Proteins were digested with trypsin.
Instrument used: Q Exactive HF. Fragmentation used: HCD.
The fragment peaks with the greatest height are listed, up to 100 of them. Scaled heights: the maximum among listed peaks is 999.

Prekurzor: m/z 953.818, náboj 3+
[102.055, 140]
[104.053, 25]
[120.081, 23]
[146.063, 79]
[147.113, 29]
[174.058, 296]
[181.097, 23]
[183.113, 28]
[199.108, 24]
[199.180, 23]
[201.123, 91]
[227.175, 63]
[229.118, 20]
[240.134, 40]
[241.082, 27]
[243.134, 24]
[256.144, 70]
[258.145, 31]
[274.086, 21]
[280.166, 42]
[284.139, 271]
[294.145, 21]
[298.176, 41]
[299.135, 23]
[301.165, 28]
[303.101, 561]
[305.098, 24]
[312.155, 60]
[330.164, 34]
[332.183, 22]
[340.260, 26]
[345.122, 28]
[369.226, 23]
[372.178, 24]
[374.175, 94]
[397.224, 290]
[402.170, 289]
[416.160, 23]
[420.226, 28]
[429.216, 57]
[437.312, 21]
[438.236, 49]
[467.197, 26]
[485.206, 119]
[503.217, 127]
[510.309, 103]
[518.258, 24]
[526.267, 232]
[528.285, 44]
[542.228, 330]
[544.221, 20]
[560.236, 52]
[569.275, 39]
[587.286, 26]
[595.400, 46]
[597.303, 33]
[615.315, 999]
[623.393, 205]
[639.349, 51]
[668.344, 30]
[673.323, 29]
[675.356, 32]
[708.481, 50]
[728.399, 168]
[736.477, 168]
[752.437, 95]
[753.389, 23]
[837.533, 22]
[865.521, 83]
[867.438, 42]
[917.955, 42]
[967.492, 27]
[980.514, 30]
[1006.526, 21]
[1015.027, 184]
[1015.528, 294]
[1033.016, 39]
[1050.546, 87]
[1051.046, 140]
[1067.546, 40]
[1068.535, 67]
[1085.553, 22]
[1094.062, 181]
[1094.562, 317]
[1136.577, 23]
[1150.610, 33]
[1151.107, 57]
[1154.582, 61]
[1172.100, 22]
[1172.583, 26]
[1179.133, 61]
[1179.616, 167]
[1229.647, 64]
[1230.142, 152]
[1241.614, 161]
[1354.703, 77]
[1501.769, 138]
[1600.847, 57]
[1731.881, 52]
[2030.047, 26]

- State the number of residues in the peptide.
  It contains 26 residues.

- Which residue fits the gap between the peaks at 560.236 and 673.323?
  A difference of 113.087 is observed; it matches leucine or isoleucine (L/I), residue mass 113.084.

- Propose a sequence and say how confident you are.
  [Acetyl]-MEVTGISAPTVMVFISSSLNSFRSEK [firm, 99%]

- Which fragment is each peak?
  303.101 -> b2 | 542.228 -> b5-H2O | 1094.562 -> y20++ 13C | 174.058 -> b1 | 1015.528 -> y18++ 13C | 402.170 -> b3 | 1015.027 -> y18++ | 1094.062 -> y20++ | 1241.614 -> y11 | 1230.142 -> y23++ 13C | 1051.046 -> y19++ 13C | 102.055 -> E immonium | 1501.769 -> y13 | 503.217 -> b4 | 485.206 -> b4-H2O | 374.175 -> a3 | 1050.546 -> y19++ | 146.063 -> a1 | 1354.703 -> y12 | 1229.647 -> y23++ | 1154.582 -> y10 | 312.155 -> int EVT-H2O | 429.216 -> int PTVM | 1600.847 -> y14 | 1151.107 -> y21++ 13C | 1731.881 -> y15 | 560.236 -> b5 | 528.285 -> int PTVMV | 867.438 -> y7 | 280.166 -> int PTV-H2O | 298.176 -> int PTV | 1067.546 -> y9 | 569.275 -> y10-NH3++ | 330.164 -> int EVT | 1150.610 -> y21++ | 675.356 -> int PTVMVF | 258.145 -> y2-H2O | 980.514 -> y8 | 673.323 -> b6 | 147.113 -> y1 | 104.053 -> M immonium | 120.081 -> F immonium | 753.389 -> y6 | 1136.577 -> y10-H2O | 1085.553 -> y20-NH3++ | 1006.526 -> y18-NH3++

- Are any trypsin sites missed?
  The peptide has 1, after R23.

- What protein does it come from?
  Tubulin-folding cofactor B (Tbcb, Q9D1E6), residues 1 to 26.

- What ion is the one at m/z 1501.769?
  For m/z 1501.769, the assignment is y13: the last 13 residues (FISSSLNSFRSEK), charge 1+.